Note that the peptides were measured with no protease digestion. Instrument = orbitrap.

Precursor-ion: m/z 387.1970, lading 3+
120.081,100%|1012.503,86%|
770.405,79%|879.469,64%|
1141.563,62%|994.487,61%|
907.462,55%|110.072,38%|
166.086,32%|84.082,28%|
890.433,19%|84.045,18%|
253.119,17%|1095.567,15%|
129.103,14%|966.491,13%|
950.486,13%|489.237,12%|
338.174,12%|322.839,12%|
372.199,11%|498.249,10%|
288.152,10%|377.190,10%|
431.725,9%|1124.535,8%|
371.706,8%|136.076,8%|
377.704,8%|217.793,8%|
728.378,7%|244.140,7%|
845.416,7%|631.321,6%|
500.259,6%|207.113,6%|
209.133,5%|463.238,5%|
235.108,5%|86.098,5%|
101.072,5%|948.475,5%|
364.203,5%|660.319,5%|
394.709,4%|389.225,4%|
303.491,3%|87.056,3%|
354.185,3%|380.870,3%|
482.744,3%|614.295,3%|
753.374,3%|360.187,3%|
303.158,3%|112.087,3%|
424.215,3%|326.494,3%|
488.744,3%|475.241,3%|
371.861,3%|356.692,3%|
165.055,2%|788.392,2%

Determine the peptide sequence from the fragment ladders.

From precursor m/z 387.1970 and charge 3+, the neutral mass comes to 1158.569 Da.

The y ladder begins at 19.018 (water plus a proton) and is read from the C-terminus:
y1 166.086: +147.068 = F
y2 253.119: +87.033 = S
y 660.319: +407.200 = an unread stretch
y 788.392: +128.073 = Q
From the end of the y ladder to the whole peptide (MH+): 371.18 = an unread stretch

Take a proton (1.007) as the start and read the b series from the N-terminus:
b2 244.140: +243.133 = a gap (could be D + K, or R + S, in either order)
b3 372.199: +128.059 = Q
b4 500.259: +128.060 = Q
b5 614.295: +114.036 = N
b6 770.405: +156.110 = R
b7 907.462: +137.057 = H
b8 994.487: +87.025 = S
Gap from the last b ion to MH+ - H2O: 147.08 = F

Putting the steps together: {243.133}QQNRHSF. This is not a full sequence.

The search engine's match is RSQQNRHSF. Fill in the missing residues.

Gap 243.133 -> RS (243.133)
Total: 1158.564 Da calculated, 1158.569 Da from the precursor.

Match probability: 99%
Identified fragments: 120.081 [immonium F], 770.405 [b6], 879.469 [a7], 994.487 [b8], 907.462 [b7], 110.072 [immonium H], 166.086 [y1], 890.433 [b7-NH3], 84.045 [immonium Q-NH3], 253.119 [y2], 489.237 [b8-NH3^2+], 372.199 [b3], 377.190 [b6-NH3^2+], 244.140 [b2], 500.259 [b4], 235.108 [y2-H2O], 101.072 [immonium Q], 660.319 [y5], 87.056 [immonium N], 354.185 [b3-H2O], 614.295 [b5], 753.374 [b6-NH3], 112.087 [immonium R-NH3], 488.744 [b8-H2O^2+], 788.392 [y6]